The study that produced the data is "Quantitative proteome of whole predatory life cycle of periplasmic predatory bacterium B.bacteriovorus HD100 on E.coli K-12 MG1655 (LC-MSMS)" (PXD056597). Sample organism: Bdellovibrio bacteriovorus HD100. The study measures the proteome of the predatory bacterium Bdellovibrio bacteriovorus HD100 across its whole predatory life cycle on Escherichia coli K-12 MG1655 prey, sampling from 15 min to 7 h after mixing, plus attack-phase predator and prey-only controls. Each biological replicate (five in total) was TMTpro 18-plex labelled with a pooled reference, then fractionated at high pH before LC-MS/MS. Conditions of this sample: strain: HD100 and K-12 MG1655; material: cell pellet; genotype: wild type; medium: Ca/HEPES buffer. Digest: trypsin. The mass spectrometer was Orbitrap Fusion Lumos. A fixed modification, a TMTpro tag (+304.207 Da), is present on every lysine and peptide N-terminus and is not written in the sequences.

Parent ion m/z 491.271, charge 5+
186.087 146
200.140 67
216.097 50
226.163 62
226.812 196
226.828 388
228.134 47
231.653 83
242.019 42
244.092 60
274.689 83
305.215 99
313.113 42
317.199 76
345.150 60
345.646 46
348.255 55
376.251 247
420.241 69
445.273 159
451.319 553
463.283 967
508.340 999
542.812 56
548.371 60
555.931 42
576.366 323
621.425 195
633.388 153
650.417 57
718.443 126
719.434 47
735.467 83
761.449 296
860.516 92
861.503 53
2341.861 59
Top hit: ASIGQVGNTDNENINLGK
Confidence: 99%
Calculated mass: 2451.3215 Da
Bonds covered: 10 of 17
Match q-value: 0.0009
Species: Bdellovibrio bacteriovorus
Precursor neutral mass: 2451.319 Da
Stretches of unproven order: G7-I14
Peak labels: 186.087 (int GQ) | 200.140 (int QV-CO) | 216.097 (int NT) | 226.163 (y1^2) | 228.134 (int QV) | 244.092 (int NE) | 305.215 (tag ion) | 348.255 (a1) | 376.251 (b1) | 445.273 (b2-H2O) | 451.319 (y1) | 463.283 (b2) | 508.340 (y2) | 548.371 (a3) | 576.366 (b3) | 621.425 (y3) | 633.388 (b4) | 718.443 (y4-NH3) | 735.467 (y4) | 761.449 (b5) | 860.516 (b6)